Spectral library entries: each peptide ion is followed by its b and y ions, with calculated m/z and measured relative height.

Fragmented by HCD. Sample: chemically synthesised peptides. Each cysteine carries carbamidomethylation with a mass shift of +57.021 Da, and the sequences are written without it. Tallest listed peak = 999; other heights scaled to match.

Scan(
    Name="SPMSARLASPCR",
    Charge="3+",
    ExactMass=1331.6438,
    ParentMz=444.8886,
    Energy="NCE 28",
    data=[(175.119, 20, "y1"), (185.092, 86, "b2"), (216.605, 9, "y3²⁺"), (260.121, 4, "y4²⁺"), (315.655, 8, "b6²⁺"), (316.133, 8, "b3"), (335.150, 3, "y2"), (372.197, 6, "b7²⁺"), (403.165, 4, "b4"), (407.716, 11, "b8²⁺"), (430.232, 11, "y7²⁺"), (432.202, 33, "y3"), (451.232, 5, "b9²⁺"), (465.751, 64, "y8²⁺"), (509.267, 634, "y9²⁺"), (519.234, 32, "y4"), (574.787, 999, "y10²⁺"), (579.773, 10, "b11²⁺"), (590.271, 16, "y5"), (623.313, 158, "y11²⁺"), (703.356, 13, "y6"), (743.387, 3, "b7"), (814.424, 3, "b8"), (901.456, 2, "b9")]
)

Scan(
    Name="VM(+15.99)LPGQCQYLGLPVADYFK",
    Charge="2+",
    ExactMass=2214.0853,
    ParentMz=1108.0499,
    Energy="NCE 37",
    data=[(147.113, 216, "y1"), (247.111, 788, "b2"), (294.181, 366, "y2"), (360.195, 173, "b3"), (457.245, 356, "y3"), (457.248, 356, "b4"), (572.271, 257, "y4"), (642.328, 29, "b6"), (643.309, 369, "y5"), (742.377, 57, "y6"), (802.359, 75, "b7"), (839.430, 999, "y7"), (928.456, 35, "y16²⁺"), (930.417, 25, "b8"), (952.514, 90, "y8"), (1009.535, 280, "y9"), (1122.619, 137, "y10"), (1285.683, 68, "y11"), (1413.741, 14, "y12"), (1573.772, 28, "y13"), (1855.905, 16, "y16")]
)

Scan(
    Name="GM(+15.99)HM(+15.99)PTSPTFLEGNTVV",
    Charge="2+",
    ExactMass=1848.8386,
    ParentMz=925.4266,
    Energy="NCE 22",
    data=[(489.158, 86, "b4"), (489.267, 30, "y5"), (618.309, 42, "y6"), (681.297, 92, "b12²⁺"), (687.259, 80, "b6"), (731.393, 47, "y7"), (766.829, 185, "b14²⁺"), (774.291, 129, "b7"), (817.353, 708, "b15²⁺"), (866.887, 999, "b16²⁺"), (1076.562, 141, "y10"), (1119.460, 107, "b10"), (1232.544, 158, "b11"), (1361.586, 175, "b12")]
)